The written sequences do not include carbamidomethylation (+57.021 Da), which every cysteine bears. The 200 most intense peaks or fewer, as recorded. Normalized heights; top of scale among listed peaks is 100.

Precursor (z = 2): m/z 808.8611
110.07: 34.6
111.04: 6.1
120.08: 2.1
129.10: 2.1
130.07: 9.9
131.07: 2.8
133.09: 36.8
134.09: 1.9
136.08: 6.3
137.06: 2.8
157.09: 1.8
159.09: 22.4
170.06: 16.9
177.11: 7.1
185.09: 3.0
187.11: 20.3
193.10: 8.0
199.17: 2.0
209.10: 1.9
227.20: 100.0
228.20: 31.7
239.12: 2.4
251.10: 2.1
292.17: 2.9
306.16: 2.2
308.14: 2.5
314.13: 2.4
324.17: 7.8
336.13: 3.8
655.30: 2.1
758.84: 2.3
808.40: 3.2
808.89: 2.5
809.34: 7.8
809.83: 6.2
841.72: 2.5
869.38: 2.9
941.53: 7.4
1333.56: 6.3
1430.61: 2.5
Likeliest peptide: WPSETFTCNVAHPA - 0.70
Peak labels:
110.07: imm H
159.09: imm W
187.11: y(2)
324.17: y(3)
1333.56: y(12)
869.38: y(8)
1430.61: b(12)
314.13: internal PSE
306.16: y(3)-18
120.08: imm F

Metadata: Sample from Canis lupus familiaris. Pooled serum digested with trypsin, optionally ProteoMiner-enriched or SCX-fractionated (100, 200, 400 mM NH4HCO3); iRT peptides added; nanoLC 120 min gradient, Q Exactive Plus DDA Top10. Recorded for this sample: material: serum; extract: SCX elution 100 mM NH4HCO3. Proteins were proteolysed with trypsin.